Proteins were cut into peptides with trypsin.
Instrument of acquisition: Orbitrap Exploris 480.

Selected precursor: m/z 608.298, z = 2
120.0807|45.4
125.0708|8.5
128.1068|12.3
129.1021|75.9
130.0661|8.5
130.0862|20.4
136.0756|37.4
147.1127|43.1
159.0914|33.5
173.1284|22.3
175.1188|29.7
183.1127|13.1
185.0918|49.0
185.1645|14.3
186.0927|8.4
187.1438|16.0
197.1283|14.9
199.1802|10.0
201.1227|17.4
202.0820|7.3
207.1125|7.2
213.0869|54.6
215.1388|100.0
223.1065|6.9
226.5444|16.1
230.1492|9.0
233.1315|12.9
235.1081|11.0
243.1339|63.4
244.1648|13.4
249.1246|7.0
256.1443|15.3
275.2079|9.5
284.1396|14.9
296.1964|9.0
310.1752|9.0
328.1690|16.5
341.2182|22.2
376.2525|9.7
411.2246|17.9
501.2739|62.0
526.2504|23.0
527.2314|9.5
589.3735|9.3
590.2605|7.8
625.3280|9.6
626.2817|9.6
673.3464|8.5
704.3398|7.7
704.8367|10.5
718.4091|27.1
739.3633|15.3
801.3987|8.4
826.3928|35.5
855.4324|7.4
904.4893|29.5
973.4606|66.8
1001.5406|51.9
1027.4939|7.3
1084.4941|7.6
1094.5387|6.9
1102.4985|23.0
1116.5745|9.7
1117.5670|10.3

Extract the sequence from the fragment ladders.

Neutral precursor mass: 1214.581 Da, from m/z 608.298 at charge 2+.

Reading the y ions from the C-terminus, with water plus a proton (19.018) as the start:
y1 147.1127: +128.0949 = K
y2 310.1752: +163.0625 = Y
y3 411.2246: +101.0494 = T
y4 526.2504: +115.0258 = D
y6 739.3633: +213.1129 = a mass that would fit G + R, or N + V
y7 826.3928: +87.0295 = S
y8 973.4606: +147.0678 = F
y9 1102.4985: +129.0379 = E
Last y ion to whole peptide (MH+): 113.09 = L/I

Partial sequence: LEFS<213.1129>DTYK. L stands for leucine or isoleucine, which have the same mass.

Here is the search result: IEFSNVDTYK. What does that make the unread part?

213.1129 = NV (calculated 213.111)
Whole peptide: calculated 1214.582 Da, measured 1214.581.

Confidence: high, 99%
Fragment matches: 120.08 imm(F), 129.10 y1-H2O+, 130.09 y1-NH3+, 136.08 imm(Y), 147.11 y1+, 215.14 a2+, 243.13 b2+, 310.18 y2+, 411.22 y3+, 526.25 y4+, 739.36 y6+, 826.39 y7+, 973.46 y8+, 1084.49 y9-H2O+, 1102.50 y9+